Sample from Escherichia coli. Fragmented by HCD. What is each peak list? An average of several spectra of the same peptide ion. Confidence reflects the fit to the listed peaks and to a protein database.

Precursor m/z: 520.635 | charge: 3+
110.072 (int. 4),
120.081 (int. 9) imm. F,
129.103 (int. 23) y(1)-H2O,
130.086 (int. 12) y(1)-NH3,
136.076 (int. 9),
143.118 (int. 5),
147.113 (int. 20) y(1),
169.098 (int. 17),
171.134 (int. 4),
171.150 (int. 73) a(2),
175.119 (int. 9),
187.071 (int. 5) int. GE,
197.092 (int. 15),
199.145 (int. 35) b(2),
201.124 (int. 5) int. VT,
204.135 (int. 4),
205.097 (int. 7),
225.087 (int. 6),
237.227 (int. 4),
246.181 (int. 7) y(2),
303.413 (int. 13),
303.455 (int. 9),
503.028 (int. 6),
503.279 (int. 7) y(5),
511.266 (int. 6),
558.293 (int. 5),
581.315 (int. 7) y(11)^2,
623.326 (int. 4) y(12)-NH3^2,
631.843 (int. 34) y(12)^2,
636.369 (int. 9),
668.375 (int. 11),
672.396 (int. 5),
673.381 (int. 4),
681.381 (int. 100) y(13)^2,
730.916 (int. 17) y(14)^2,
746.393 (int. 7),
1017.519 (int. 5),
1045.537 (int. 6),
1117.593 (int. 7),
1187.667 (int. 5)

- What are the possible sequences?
  VVVTGRFNAIGEAVK
Posterior probability: 0.99

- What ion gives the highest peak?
  Ion y(13)^2 is the peak at m/z 681.381: the last 13 residues (VTGRFNAIGEAVK), charge 2+.